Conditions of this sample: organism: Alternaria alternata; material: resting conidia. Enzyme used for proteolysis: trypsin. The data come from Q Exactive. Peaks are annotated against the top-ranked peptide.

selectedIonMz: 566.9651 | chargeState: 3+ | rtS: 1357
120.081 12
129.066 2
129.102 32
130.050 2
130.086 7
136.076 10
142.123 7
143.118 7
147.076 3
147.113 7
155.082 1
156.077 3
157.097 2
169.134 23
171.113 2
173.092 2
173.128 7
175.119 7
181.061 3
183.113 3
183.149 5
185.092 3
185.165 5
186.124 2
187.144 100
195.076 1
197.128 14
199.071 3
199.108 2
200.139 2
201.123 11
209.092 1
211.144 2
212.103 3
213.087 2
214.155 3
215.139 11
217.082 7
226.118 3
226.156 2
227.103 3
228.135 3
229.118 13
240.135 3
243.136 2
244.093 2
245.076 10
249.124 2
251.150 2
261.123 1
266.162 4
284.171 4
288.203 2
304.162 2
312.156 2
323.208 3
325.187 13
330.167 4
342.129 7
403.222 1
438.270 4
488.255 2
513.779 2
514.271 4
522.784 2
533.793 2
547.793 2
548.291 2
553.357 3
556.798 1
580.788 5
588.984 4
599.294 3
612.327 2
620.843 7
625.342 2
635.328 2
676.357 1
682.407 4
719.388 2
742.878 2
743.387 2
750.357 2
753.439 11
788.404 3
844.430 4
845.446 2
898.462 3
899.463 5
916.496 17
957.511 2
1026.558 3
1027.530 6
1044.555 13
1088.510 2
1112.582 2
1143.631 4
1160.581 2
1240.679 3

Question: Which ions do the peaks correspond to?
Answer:
* 147.11 = y1
* 284.17 = y2
* 553.36 = y4
* 682.41 = y5
* 753.44 = y6
* 916.50 = y7
* 1044.56 = y8
* 522.78 = y8(2+)
* 1143.63 = y9
* 1240.68 = y10
* 620.84 = y10(2+)
* 742.88 = y12(2+)
* 215.14 = b2
* 330.17 = b3
* 129.10 = y1-H2O
* 130.09 = y1-NH3
* 266.16 = y2-H2O
* 899.46 = y7-NH3
* 1026.56 = y8-H2O
* 1027.53 = y8-NH3
* 513.78 = y8-H2O(2+)
* 514.27 = y8-NH3(2+)
* 612.33 = y10-NH3(2+)
* 676.36 = y11-H2O(2+)
* 197.13 = b2-H2O
* 312.16 = b3-H2O
* 187.14 = a2
* 199.11 = internal EP-CO
* 200.14 = internal VQ-CO
* 201.12 = internal ID-CO
* 209.09 = internal EP-H2O
* 217.08 = internal DE-CO
* 227.10 = internal EP
* 228.14 = internal VQ
* 229.12 = internal ID
* 245.08 = internal DE
* 251.15 = internal IH
* 325.19 = internal PVQ
* 342.13 = internal DEP
* 136.08 = Imm-Y

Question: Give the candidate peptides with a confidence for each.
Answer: TIDEPVQYAERIHK
Assignment confidence: 99%

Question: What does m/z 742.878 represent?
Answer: m/z 742.878 is due to y12(2+), that is, the last 12 residues (DEPVQYAERIHK), charge 2+.